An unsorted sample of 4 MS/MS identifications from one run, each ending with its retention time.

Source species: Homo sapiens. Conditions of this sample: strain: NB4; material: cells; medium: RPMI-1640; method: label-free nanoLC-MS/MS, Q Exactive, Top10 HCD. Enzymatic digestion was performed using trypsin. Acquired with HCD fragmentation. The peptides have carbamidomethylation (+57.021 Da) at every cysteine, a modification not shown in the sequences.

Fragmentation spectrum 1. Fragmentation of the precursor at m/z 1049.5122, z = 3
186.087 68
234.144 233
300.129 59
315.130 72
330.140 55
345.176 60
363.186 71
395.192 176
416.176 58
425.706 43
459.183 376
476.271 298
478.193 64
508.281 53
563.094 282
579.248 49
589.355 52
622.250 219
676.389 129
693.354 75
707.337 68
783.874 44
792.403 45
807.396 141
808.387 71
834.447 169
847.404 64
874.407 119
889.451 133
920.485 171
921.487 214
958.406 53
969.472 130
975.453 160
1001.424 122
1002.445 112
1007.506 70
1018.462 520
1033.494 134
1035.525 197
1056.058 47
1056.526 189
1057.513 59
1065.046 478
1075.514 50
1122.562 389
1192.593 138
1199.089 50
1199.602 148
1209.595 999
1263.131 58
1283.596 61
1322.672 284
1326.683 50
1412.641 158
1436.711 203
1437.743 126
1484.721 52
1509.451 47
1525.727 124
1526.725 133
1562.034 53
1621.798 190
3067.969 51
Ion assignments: 234.144 [y2 +SK], 363.186 [y3 +E], 476.271 [y4 +L], 589.355 [y5 +I], 676.389 [y6 +S], 834.447 [y8 +SA], 921.487 [y9 +S], 1035.525 [y10 +N], 1122.562 [y11 +S], 1209.595 [y12 +S], 1322.672 [y13 +I], 1436.711 [y14 +N], 1621.798 [y16 +GQ], 1065.046 [y21 2+], 1199.089 [y24 2+ +PGN], 1263.131 [y25 2+ +K], 330.140 [b3 +(carb)-TGQ], 459.183 [b4 +E], 622.250 [b5 +Y], 847.404 [b7 +KP], 1018.462 [b9 +GN], 1283.596 [b12 +PPA], 1412.641 [b13 +E], 1525.727 [b14 +I], 969.472 [b18 2+], 345.176 [y3-H2O], 1007.506 [y20-H2O 2+], 1056.526 [y21-NH3 2+], 1001.424 [b9-NH3], 186.087 [internal-GQ], 300.129 [internal-GQN], 315.130 [internal-GQE], 395.192 [internal-PPAE], 478.193 [internal-GQEY], 1526.725 [b14 13C]
Top hit: (carb)-TGQEYKPGNPPAEIGQNISSNSSASILESK
Match confidence: firm, 99%
tR = 75.3 min

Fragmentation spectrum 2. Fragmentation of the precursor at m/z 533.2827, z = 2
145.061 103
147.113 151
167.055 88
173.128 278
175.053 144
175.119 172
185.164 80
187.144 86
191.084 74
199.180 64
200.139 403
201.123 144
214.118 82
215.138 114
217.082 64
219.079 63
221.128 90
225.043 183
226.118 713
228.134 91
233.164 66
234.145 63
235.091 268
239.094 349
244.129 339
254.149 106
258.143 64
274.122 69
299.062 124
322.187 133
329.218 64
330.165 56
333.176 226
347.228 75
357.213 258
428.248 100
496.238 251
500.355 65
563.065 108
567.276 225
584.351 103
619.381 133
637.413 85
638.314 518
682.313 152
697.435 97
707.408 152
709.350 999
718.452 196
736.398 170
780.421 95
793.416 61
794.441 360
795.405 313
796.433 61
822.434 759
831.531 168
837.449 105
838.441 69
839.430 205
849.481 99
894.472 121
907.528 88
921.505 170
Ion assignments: 147.113 [y1 +K], 333.176 [y3 +GE], 496.238 [y4 +Y], 567.276 [y5 +A], 638.314 [y6 +A], 709.350 [y7 +A], 822.434 [y8 +L], 921.505 [y9 +V], 145.061 [b1 +(carb)-T], 244.129 [b2 +V], 357.213 [b3 +L], 428.248 [b4 +A], 258.143 [y2-H2O], 226.118 [b2-H2O], 329.218 [a3], 214.118 [internal-AAA]
Top hit: (carb)-TVLAAAYGEK
Match confidence: firm, 99%
tR = 75.2 min

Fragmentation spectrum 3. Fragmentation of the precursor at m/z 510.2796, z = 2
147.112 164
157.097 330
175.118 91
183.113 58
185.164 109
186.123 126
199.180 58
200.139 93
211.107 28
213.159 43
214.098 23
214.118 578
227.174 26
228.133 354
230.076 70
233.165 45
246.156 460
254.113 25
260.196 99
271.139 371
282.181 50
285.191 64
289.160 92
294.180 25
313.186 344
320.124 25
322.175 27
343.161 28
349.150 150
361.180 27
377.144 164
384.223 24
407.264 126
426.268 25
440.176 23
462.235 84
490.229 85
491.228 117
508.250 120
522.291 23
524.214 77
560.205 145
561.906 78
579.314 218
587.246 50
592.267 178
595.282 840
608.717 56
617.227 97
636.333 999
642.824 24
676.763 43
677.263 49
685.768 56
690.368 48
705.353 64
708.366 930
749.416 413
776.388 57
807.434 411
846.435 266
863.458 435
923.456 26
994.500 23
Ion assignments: 147.112 [y1 +K], 260.196 [y2 +I], 407.264 [y3 +F], 522.291 [y4 +D], 579.314 [y5 +G], 636.333 [y6 +G], 749.416 [y7 +L], 863.458 [y8 +N], 157.097 [b1 +(carb)-L], 271.139 [b2 +N], 384.223 [b3 +L], 846.435 [y8-NH3], 254.113 [b2-NH3], 595.282 [b6-H2O], 200.139 [internal-NL-CO], 228.133 [internal-NL], 230.076 [internal-GGD], 320.124 [internal-GDF], 343.161 [internal-LGGD], 377.144 [internal-GGDF]
Top hit: (carb)-LNLGGDFIK
Match confidence: firm, 99%
tR = 95.3 min

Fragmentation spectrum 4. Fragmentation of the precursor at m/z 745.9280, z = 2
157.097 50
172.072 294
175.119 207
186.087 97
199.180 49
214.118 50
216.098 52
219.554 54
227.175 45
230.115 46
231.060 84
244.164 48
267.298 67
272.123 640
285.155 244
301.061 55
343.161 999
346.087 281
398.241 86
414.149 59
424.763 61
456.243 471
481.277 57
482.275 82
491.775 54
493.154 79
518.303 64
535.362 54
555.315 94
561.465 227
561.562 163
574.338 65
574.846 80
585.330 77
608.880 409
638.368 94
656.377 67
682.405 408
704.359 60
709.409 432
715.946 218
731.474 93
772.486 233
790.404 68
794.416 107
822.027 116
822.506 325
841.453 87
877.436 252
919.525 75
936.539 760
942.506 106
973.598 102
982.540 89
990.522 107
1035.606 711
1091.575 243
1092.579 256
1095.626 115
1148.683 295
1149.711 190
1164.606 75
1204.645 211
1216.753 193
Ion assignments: 175.119 [y1 +R], 638.368 [y5], 709.409 [y6 +A], 822.506 [y7 +L], 936.539 [y8 +N], 1035.606 [y9 +V], 518.303 [y9 2+], 1148.683 [y10 +L], 574.846 [y10 2+], 272.123 [b2 +(carb)-DI], 343.161 [b3 +A], 456.243 [b4 +L], 555.315 [b5 +V], 186.087 [internal-AN], 214.118 [internal-VN], 285.155 [internal-ANV], 398.241 [internal-ALVN]
Top hit: (carb)-DIALVNLANVLHR
Match confidence: firm, 99%
tR = 104.1 min